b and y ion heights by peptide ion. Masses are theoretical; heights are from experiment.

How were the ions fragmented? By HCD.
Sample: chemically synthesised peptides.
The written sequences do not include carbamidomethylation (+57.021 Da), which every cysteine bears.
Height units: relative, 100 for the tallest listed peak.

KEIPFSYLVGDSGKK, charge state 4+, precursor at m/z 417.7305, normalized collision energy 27
147.113		8 y1
210.134		12 y4 2+
230.798		2 y7 3+
258.145		2 b2
267.648		2 y5 2+
268.492		4 y8 3+
275.208		3 y2
296.158		14 y6 2+
308.179		2 b5 2+
322.847		6 y9 3+
332.229		4 y3
345.693		51 y7 2+
351.695		4 b6 2+
351.857		2 y10 3+
371.229		39 b3
402.235		47 y8 2+
419.261		20 y4
433.226		4 b7 2+
433.231		4 y12 3+
468.282		62 b4
483.766		21 y9 2+
527.282		32 y10 2+
534.288		9 y5
591.310		100 y6
600.817		3 y11 2+
615.350		28 b5
690.378		61 y7
702.382		21 b6
803.462		23 y8
865.445		12 b7
978.529		2 b8

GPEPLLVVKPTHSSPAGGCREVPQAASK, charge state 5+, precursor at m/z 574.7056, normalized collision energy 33
147.113		55 y1
155.081		100 b2
234.145		44 y2
284.124		28 b3
305.182		23 y3
376.219		19 y4
444.223		7 y13 3+
476.574		16 y14 3+
494.261		4 b5
580.281		11 y17 3+
601.330		36 y6
630.312		24 y12 2+
646.315		28 y19 3+
665.830		19 y13 2+
689.013		10 y20 3+
714.357		43 y14 2+
755.059		9 y22 3+
757.873		15 y15 2+
792.753		11 y23 3+
801.389		22 y16 2+
869.918		15 y17 2+
968.968		20 y19 2+

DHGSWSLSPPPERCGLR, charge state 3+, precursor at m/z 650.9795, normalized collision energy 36
175.119		18 y1
253.093		78 b2
310.115		20 b3
345.224		2 y3
397.147		9 b4
492.756		7 y8 2+
505.255		4 y4
541.282		37 y9 2+
584.798		17 y10 2+
641.340		11 y11 2+
661.356		2 y5
670.258		2 b6
684.856		34 y12 2+
777.896		33 y13 2+
783.342		1 b7
821.412		27 y14 2+
849.923		100 y15 2+
887.452		2 y7
984.504		5 y8
1081.557		6 y9

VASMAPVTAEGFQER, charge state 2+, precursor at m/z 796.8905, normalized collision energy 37
171.113		17 b2
175.119		20 y1
258.145		27 b3
432.220		4 y3
636.310		22 y5
765.353		8 y6
836.390		19 y7
937.437		33 y8
1036.506		12 y9
1133.559		100 y10
1204.596		19 y11
1335.636		4 y12